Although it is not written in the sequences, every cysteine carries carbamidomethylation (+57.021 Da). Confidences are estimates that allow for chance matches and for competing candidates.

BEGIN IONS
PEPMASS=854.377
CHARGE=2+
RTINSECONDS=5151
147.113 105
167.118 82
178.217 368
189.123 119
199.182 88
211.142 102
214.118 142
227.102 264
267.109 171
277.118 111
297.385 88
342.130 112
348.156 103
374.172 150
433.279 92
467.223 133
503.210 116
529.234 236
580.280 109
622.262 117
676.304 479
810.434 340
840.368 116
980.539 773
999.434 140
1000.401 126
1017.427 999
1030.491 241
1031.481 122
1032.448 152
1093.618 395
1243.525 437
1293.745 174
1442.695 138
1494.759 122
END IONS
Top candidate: ERNEFPEDPEFEAV
Probability: 0.90
Elemental formula: C75H106N18O28; Calculated mass: 1706.7424 Da; Share of listed intensity explained: 42%; Bonds covered: 5 of 13; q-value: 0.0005; Source protein: Phosphatidylinositol 4-kinase type 2-alpha (PI4K2A, Q9BTU6); Residues: 100-113; Precursor neutral mass: 1706.739 Da; Residues whose order the peaks leave open: E1-E4, P6-D8, P9-E10, F11-E12, A13-V14
What each peak is: 189.123: y2; 1032.448: y9; 529.234: b4; 676.304: b5; 1017.427: b8; 1243.525: b10; 622.262: b10(2+); 1000.401: b8-17; 342.130: internal PED; 348.156: internal FEA; 374.172: internal EFP; 503.210: internal EFPE

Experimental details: Source species: Homo sapiens. Sample details: material: retinal pigment epithelium, organelle-enriched fraction; clinical group: early AMD (Minnesota Grading System stage 2). Proteolysis: trypsin. MS used: Orbitrap Fusion Lumos.